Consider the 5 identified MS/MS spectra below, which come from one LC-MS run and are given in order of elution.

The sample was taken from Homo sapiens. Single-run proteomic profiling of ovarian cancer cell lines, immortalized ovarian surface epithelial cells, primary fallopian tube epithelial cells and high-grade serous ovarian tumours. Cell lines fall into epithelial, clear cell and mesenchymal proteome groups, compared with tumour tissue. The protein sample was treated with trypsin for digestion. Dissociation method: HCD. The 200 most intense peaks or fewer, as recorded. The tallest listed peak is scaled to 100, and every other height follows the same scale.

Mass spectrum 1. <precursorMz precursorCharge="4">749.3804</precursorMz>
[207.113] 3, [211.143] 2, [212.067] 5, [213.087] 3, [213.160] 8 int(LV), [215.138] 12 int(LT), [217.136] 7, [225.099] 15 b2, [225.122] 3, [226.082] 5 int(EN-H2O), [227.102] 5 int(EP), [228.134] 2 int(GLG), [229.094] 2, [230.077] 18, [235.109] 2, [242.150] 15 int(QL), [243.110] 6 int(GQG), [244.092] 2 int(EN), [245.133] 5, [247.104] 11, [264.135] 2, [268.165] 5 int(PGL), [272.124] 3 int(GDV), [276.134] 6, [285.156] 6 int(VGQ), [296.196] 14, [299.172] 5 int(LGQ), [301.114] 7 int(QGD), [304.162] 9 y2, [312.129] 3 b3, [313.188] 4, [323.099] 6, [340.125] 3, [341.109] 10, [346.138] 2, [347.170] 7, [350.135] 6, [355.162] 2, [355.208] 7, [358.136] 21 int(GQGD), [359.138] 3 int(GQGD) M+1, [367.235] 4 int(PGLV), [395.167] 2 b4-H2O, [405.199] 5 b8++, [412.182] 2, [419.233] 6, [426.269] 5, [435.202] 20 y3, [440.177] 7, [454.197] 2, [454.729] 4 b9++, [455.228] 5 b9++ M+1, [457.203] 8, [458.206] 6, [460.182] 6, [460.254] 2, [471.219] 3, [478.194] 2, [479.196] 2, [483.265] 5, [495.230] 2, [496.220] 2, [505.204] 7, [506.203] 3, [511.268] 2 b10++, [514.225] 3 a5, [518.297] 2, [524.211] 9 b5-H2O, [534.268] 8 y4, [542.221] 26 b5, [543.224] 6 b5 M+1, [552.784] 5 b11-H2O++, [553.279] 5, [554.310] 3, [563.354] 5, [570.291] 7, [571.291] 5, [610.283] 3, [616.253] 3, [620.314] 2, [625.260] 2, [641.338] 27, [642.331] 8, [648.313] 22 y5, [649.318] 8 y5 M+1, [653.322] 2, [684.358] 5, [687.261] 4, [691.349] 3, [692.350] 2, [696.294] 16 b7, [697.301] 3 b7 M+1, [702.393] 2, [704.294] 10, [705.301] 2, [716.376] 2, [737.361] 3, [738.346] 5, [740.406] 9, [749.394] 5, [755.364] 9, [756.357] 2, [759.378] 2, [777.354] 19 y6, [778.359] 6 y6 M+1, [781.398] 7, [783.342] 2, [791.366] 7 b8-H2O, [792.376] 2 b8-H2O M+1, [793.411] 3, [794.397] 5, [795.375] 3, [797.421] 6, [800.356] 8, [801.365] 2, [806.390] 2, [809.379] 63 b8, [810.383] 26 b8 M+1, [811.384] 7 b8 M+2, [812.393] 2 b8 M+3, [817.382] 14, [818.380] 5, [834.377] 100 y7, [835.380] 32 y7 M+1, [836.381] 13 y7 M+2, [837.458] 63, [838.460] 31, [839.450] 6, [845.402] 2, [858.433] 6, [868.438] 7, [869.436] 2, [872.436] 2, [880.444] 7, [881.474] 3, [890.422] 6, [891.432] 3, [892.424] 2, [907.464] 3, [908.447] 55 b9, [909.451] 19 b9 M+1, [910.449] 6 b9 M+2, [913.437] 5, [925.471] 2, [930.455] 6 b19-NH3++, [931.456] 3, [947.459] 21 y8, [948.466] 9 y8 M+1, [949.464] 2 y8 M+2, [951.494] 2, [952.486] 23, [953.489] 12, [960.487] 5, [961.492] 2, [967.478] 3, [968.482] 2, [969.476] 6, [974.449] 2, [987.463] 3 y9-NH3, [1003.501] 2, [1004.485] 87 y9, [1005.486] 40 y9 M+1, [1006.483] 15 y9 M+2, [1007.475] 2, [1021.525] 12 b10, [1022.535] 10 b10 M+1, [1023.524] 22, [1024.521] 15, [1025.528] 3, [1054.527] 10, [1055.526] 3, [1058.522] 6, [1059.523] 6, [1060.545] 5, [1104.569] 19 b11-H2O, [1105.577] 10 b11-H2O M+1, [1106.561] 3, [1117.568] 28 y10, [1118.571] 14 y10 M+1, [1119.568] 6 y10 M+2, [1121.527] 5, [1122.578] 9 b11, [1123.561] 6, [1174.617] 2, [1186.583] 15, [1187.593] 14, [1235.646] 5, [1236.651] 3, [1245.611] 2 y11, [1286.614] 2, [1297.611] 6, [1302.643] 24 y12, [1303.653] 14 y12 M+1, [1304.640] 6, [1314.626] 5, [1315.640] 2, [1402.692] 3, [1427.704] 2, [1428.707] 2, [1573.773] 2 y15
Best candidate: SHSTEPGLVLTLGQGDVGQLGLGENVMER with an M+1 precursor, strong; else SHSTEPGLVLTLGQ[+0.9840]GDVGQLGLGENVMER, very weak
The extra dalton could be deamidation or an isotope peak.
Modifications: none
Explained intensity: 56%
Source protein: Regulator of chromosome condensation (RCC1, P18754)
Residues whose order the peaks leave open: S1-H2, T4-E5, P6-G7, L12-Q14, G15-V17, E28-R29

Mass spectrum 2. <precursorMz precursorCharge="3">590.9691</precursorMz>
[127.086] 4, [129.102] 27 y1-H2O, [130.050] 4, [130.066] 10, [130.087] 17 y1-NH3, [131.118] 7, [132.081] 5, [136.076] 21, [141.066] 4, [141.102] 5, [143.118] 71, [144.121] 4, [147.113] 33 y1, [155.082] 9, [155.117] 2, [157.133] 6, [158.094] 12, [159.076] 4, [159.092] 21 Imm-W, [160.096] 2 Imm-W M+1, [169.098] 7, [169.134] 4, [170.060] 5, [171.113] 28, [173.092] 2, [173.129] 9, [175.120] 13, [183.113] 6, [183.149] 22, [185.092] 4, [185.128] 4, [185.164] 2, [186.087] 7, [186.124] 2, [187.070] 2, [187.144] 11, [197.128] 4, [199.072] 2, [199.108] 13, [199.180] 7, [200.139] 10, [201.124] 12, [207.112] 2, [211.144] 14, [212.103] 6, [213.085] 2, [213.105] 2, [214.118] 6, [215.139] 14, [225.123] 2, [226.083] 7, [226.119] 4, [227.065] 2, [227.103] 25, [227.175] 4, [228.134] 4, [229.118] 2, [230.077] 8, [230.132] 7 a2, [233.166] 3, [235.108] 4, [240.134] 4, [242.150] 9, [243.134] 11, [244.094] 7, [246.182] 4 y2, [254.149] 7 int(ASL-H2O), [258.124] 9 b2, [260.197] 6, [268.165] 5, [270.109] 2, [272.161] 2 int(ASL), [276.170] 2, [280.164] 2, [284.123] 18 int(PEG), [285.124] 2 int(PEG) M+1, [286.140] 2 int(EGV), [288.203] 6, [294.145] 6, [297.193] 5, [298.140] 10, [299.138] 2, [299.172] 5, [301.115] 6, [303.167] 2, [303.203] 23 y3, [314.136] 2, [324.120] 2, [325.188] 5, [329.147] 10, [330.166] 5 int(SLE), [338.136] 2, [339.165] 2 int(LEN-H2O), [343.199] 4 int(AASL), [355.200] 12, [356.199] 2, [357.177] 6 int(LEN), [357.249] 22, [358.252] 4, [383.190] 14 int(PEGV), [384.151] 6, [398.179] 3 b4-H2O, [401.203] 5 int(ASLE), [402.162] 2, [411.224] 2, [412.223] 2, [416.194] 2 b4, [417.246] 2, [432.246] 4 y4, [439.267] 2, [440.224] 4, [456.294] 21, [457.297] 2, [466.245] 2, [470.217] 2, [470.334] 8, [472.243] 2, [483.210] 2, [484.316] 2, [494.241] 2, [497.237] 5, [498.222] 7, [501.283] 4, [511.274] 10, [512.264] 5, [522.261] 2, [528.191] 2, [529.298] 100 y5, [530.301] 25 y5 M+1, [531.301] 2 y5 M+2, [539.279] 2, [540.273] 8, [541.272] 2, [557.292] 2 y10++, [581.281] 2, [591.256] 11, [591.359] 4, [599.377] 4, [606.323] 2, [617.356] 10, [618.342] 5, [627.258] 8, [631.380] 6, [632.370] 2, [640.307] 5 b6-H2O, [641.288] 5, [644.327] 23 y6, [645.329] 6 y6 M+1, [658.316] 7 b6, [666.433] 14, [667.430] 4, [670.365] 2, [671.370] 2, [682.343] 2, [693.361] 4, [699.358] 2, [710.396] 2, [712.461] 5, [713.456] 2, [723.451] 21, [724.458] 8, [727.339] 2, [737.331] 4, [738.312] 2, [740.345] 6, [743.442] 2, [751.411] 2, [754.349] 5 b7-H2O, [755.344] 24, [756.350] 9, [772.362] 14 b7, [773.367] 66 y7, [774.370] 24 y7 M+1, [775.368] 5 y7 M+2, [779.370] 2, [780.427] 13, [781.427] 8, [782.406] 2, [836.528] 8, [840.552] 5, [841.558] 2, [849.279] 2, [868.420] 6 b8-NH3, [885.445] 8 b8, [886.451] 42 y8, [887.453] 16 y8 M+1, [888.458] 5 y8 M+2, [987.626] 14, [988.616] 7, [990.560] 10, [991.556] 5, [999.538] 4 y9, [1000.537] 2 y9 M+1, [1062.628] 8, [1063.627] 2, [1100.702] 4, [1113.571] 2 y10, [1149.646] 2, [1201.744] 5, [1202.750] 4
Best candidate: WAASLENLLEDPEGVK, very strong
Modifications: none
Mass error: +1.1 ppm
Explained intensity: 37%
Source protein: Regulator of G-protein signaling 10 (RGS10, O43665)
Residues whose order the peaks leave open: W1-A2, A3-S4, L5-E6
Probable second peptide in the scan: AVVNDATIFKLELPLK [z=3] - b2 171.113, y2 260.197, y3 357.249, y4 470.334, y5 599.377, y6 712.461, y7 840.552, y8 987.626, y9 1100.702

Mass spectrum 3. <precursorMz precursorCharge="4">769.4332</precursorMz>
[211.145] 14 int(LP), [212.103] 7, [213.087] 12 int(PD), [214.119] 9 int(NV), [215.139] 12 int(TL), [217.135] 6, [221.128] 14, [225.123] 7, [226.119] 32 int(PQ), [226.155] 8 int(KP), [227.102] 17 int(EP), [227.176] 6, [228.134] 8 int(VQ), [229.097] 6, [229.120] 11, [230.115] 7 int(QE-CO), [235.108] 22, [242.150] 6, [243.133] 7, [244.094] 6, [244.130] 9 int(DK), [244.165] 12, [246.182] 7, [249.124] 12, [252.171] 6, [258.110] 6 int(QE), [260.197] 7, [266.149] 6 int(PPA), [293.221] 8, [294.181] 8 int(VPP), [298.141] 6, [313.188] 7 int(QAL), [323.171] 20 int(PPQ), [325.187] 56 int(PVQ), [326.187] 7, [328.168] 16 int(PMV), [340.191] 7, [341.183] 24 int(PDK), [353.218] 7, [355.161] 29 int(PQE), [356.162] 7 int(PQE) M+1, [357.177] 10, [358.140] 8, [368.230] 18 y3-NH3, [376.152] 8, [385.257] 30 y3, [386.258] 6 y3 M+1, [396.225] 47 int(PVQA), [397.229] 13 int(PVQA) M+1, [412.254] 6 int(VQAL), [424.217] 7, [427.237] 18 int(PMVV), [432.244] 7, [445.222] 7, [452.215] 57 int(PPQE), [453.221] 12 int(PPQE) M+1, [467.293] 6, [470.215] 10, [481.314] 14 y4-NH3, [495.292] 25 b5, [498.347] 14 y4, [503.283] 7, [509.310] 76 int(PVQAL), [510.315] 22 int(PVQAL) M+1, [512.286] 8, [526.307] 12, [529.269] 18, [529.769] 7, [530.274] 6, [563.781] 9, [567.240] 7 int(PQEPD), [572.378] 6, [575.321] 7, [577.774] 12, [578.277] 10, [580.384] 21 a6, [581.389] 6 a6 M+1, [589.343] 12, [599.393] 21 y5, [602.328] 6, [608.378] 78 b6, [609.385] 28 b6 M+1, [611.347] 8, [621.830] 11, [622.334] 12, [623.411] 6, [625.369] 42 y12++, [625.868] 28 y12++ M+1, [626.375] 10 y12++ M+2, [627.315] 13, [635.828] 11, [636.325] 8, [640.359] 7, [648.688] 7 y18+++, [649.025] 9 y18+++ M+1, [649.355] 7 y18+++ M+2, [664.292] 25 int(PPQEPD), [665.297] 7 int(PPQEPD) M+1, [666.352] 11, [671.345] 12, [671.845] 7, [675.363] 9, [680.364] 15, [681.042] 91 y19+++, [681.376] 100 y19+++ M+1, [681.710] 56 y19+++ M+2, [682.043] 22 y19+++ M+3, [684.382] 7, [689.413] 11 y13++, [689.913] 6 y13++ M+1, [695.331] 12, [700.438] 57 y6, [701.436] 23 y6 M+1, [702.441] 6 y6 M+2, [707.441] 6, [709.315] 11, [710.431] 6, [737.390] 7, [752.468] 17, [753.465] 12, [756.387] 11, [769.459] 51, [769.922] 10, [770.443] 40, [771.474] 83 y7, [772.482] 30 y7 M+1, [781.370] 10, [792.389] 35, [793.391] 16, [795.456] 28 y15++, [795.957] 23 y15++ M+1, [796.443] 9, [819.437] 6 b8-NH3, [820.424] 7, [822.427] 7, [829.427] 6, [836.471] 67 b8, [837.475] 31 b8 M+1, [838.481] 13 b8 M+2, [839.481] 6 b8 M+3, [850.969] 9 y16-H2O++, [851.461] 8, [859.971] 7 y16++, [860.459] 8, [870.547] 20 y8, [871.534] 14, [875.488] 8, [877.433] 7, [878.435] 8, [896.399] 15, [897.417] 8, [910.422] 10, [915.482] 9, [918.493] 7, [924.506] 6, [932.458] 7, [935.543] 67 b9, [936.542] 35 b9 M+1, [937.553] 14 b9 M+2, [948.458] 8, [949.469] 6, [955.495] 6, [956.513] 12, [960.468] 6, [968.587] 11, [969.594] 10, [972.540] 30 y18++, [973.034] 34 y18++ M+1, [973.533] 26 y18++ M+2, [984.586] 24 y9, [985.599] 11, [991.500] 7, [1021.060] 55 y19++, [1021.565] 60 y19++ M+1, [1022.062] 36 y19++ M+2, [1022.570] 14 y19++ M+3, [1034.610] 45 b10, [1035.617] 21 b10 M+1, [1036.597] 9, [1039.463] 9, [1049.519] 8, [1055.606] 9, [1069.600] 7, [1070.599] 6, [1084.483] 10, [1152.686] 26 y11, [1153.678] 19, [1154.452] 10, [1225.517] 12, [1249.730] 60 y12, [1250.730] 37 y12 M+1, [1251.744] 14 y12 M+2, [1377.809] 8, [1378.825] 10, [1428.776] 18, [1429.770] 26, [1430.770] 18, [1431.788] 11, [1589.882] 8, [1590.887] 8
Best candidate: VPVQALPMVVPPQEPDKPPANVATTLPIR, very strong
Modifications: none
Mass error: +1.3 ppm
Explained intensity: 66%
Source protein: Ankyrin repeat domain-containing protein 17 (ANKRD17, O75179)
Residues whose order the peaks leave open: V1-A5, P7-M8, P12-Q13, P15-D16, P19-A20, P27-R29

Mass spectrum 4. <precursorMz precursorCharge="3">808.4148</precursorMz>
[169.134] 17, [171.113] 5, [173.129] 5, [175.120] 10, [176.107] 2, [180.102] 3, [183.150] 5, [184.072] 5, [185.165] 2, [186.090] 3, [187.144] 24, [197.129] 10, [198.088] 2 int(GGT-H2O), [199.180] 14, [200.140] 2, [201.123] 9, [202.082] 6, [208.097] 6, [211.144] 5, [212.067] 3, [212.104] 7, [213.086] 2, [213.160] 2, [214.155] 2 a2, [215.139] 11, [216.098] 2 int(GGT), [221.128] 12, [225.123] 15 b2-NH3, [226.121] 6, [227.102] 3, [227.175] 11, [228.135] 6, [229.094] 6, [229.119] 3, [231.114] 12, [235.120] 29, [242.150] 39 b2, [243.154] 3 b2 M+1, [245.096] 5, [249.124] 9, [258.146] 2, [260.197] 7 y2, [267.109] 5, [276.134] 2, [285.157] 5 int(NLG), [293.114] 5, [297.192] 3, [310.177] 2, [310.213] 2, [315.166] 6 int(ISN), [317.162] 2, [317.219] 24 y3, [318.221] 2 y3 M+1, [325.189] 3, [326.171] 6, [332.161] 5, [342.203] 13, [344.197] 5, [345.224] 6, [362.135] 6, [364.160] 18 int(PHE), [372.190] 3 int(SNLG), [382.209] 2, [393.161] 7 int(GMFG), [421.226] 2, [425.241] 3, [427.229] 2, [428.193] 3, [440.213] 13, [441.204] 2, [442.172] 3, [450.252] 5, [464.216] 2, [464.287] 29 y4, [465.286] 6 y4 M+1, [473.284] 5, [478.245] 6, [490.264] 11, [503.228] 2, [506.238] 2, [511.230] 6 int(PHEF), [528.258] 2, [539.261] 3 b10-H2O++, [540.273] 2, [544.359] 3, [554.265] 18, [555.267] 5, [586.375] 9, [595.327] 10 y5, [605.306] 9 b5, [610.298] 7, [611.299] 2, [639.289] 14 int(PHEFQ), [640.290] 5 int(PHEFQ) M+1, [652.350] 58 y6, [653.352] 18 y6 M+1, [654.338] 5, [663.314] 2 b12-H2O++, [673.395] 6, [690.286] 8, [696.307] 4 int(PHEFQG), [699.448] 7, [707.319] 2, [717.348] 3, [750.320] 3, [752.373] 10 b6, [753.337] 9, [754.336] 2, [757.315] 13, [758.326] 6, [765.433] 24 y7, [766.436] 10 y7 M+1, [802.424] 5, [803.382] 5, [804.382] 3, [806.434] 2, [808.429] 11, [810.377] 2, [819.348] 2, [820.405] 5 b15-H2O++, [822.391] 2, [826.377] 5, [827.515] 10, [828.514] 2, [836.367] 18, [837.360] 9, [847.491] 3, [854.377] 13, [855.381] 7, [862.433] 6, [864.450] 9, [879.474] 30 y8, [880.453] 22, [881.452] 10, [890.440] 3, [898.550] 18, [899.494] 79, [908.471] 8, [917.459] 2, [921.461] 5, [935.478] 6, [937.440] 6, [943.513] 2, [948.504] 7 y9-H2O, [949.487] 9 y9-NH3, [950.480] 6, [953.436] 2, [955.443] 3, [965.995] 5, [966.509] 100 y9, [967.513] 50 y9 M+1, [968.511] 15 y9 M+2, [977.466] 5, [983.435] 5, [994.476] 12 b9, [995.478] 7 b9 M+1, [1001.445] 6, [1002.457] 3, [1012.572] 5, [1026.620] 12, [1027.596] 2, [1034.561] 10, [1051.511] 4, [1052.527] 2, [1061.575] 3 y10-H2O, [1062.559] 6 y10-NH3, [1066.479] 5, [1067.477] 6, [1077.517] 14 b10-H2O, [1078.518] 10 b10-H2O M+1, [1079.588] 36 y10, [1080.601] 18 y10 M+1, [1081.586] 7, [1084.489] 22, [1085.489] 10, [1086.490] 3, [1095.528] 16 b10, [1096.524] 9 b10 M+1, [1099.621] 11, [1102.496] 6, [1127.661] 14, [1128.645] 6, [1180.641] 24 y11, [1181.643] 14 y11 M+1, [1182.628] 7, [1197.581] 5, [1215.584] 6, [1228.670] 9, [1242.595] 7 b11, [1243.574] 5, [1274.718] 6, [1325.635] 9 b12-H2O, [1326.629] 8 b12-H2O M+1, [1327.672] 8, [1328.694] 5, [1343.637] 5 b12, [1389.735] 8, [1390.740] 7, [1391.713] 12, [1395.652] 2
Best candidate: LQPHEFQGGTFTISNLGMFGIK with an M+1 precursor, strong
Modifications: none
Explained intensity: 43%
Source protein: Dihydrolipoyllysine-residue acetyltransferase component of pyruvate dehydrogenase complex, mitochondrial (DLAT, P10515)
Residues whose order the peaks leave open: L1-Q2, P3-E5, Q7-G9, I21-K22

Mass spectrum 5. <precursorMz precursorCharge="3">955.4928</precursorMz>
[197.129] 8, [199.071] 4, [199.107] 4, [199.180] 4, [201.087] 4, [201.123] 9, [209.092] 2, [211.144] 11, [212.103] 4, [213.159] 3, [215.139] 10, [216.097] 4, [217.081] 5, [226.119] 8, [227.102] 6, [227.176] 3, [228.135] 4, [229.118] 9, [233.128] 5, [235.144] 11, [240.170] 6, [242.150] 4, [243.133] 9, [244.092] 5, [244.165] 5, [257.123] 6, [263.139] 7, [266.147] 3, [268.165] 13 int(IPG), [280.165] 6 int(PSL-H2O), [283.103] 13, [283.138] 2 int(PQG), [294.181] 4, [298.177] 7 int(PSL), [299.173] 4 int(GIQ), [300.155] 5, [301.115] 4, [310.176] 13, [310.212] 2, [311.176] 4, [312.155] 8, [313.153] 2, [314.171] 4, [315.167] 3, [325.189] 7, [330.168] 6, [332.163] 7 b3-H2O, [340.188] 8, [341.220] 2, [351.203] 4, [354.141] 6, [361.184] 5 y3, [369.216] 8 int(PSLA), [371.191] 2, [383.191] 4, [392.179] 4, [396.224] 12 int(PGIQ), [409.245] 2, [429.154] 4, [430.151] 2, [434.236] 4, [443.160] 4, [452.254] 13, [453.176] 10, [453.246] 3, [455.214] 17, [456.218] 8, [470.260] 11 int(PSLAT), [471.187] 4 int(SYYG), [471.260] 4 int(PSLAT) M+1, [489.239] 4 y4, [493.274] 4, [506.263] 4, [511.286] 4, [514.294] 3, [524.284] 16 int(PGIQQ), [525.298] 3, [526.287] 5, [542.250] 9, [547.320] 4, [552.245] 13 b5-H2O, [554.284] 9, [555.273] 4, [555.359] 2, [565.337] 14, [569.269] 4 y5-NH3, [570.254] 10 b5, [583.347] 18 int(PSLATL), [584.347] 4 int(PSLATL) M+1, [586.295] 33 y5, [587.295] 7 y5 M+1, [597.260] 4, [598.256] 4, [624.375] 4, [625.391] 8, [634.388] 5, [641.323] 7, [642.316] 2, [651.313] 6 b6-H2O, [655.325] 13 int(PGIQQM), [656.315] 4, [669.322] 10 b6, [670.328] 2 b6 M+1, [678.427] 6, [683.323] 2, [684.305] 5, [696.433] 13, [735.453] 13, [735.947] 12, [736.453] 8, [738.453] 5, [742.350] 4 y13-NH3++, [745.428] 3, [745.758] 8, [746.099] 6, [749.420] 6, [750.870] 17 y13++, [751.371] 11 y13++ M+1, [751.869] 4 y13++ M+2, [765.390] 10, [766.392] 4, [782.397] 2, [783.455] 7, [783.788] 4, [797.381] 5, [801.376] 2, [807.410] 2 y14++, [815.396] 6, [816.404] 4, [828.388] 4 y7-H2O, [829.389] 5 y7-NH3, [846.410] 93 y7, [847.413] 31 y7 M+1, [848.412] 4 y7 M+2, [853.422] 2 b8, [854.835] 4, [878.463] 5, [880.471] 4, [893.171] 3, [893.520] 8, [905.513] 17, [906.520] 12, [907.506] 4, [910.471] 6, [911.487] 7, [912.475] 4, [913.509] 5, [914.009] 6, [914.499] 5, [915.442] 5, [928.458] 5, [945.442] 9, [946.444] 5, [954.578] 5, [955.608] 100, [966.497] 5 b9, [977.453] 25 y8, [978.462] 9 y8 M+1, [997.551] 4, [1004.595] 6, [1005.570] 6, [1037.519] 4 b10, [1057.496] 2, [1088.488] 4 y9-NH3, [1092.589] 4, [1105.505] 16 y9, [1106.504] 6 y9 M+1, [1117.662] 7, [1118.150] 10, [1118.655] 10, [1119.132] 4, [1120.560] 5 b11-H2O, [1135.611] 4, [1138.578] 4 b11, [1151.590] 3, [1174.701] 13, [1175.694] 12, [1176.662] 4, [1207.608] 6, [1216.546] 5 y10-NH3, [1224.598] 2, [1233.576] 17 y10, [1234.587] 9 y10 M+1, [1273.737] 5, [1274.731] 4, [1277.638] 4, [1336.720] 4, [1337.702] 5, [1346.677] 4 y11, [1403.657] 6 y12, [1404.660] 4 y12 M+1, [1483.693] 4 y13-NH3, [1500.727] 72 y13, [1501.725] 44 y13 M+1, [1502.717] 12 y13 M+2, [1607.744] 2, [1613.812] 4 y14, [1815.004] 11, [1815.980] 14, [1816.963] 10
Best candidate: VSYYGVPSLATLIPGIQQMPYPQGER, strong
Modifications: none
Mass error: -0.4 ppm
Explained intensity: 41%
Source protein: Nucleus accumbens-associated protein 2 (NACC2, Q96BF6)
Residues whose order the peaks leave open: V1-G5, P7-S8, P20-Y21, G24-R26